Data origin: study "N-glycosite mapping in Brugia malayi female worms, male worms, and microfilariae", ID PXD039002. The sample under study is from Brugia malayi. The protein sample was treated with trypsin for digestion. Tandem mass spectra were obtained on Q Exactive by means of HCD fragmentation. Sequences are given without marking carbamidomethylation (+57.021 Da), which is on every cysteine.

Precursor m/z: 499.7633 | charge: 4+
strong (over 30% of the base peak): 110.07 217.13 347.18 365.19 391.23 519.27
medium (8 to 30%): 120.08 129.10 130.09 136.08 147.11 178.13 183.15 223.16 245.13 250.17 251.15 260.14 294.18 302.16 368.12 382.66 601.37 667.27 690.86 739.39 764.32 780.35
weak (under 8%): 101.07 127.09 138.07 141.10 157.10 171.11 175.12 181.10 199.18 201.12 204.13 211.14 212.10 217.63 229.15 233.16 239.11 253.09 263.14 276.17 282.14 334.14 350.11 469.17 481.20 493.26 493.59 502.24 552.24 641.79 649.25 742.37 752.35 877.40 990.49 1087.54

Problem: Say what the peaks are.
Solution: y1 = 147.11; y2 = 294.18; y3 = 391.23; y5 = 601.37; y12^2 = 690.86; y13^2 = 739.39; y13^3 = 493.26; b2 = 251.15; b3 = 365.19; b5 = 519.27; b5^2 = 260.14; b12^2 = 641.79; y1-H2O = 129.10; y1-NH3 = 130.09; y2-H2O = 276.17; b3-H2O = 347.18; b5-NH3 = 502.24; a2 = 223.16; int. IP-CO = 183.15; int. IP = 211.14; int. NP = 212.10; int. PF-CO = 217.13; int. TH = 239.11; int. PF = 245.13; int. HD = 253.09; int. HDD = 368.12; int. THDD = 469.17; int. HDDI = 481.20; int. PTTHD = 552.24; int. PTTHDD = 667.27; imm(H) = 110.07; imm(F) = 120.08; y13^3 13C = 493.59

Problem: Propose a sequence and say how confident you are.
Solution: HINPGPPTTHDDIPIPFK [very high, 99%]